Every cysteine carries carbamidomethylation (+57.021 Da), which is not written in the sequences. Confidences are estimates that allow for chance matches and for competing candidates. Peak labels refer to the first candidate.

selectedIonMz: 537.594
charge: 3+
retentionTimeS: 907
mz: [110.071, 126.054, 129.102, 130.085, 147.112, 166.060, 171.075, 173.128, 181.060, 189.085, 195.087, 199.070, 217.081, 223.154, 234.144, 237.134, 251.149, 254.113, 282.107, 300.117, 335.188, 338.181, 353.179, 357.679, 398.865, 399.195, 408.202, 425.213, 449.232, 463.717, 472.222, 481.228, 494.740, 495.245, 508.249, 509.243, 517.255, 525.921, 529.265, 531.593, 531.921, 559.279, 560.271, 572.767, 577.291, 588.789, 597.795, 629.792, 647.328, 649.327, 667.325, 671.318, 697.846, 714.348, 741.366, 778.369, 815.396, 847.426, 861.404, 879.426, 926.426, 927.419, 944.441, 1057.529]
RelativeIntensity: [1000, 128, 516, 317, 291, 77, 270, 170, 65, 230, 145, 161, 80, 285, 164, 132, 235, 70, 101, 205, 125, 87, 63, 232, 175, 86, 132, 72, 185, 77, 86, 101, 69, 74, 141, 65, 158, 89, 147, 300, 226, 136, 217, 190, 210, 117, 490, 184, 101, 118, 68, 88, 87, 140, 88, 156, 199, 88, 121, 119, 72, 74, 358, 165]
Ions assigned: 110.071 = Imm-H, 129.102 = y1-H2O, 597.795 = y10^2+, 944.441 = y8, 130.085 = y1-NH3, 531.593 = parent-H2O^3+, 147.112 = y1, 223.154 = int HI-CO, 251.149 = int HI, 357.679 = y6^2+, 189.085 = a2, 531.921 = parent-NH3^3+, 560.271 = y5-NH3, 577.291 = y5, 300.117 = b3-H2O, 815.396 = y7, 572.767 = b10-H2O^2+, 449.232 = y4, 629.792 = b11-H2O^2+, 1057.529 = y9, 234.144 = y2, 199.070 = b2-H2O, 778.369 = b7-H2O, 529.265 = y9^2+, 714.348 = y6, 559.279 = y5-H2O, 237.134 = int VH, 408.202 = y7^2+, 335.188 = y3, 649.327 = b6-H2O, 588.789 = y10-H2O^2+, 647.328 = y11^2+, 741.366 = y13^2+, 338.181 = int TVH, 697.846 = y12^2+, 399.195 = y7-H2O^2+, 217.081 = b2, 463.717 = y8-H2O^2+, 927.419 = y8-NH3, 926.426 = y8-H2O, 425.213 = int STVH
Top hit: ESTVHIETHQNTSK - almost certain, 99%
PTMs: none | Molecular formula: C66H107N21O26 | Calculated mass: 1609.7696 Da | Matched intensity: 77% | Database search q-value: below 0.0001 | Species: Homo sapiens | Observed mass: 1609.760 Da | Residues whose order the peaks leave open: none

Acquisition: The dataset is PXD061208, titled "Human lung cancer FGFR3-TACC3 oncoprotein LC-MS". Sampled organism(s): Homo sapiens. Experimental condition: strain: A549; material: cell lysate immunoprecipitate; extract: anti-FLAG immunoprecipitation. The protein sample was treated with trypsin for digestion. MS2 spectra: HCD, acquired on Orbitrap Exploris 480.